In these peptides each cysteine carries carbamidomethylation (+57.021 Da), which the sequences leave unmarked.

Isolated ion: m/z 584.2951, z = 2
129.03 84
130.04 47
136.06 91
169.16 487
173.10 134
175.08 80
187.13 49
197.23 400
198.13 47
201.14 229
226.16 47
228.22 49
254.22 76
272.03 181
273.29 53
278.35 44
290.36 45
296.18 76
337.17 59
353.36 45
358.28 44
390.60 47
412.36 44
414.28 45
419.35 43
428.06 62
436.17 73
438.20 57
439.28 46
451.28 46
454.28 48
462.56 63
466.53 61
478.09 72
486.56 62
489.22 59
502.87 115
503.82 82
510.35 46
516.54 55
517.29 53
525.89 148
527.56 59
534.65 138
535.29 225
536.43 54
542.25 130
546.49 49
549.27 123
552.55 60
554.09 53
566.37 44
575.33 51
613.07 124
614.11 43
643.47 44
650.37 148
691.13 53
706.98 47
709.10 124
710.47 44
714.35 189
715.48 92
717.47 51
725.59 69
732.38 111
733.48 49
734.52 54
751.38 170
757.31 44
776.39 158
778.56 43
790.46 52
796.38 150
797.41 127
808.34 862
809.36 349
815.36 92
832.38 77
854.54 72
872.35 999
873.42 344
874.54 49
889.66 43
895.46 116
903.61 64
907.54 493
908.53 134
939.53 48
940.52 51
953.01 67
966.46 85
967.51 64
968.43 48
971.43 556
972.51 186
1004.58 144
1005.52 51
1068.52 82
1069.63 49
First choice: VPVGTTAYM(+15.99)GR (0.99)
Chemical formula: C50H82N14O16S
Theoretical neutral mass: 1166.5754 Da
Error: +0.2 ppm
Bonds covered: 7 of 10
Ions assigned:
y1 175.08
y4 542.25
y6 714.35
y7 815.36
y8 872.35
y9 971.43
y10 1068.52
b2 197.23
b3 296.18
b4 353.36
b5 454.28
y10-18^2 525.89
b5-18 436.17
a2 169.16
immonium Y 136.06
y6 iso1 715.48
y8 iso1 873.42
y9 iso1 972.51
y10 iso1 1069.63

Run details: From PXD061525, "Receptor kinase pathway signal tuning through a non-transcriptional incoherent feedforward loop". Organism of origin: Arabidopsis thaliana. The proteins were cleaved with trypsin. Run on Orbitrap Fusion. Fragment masses are of low resolution, good to about 0.5 m/z.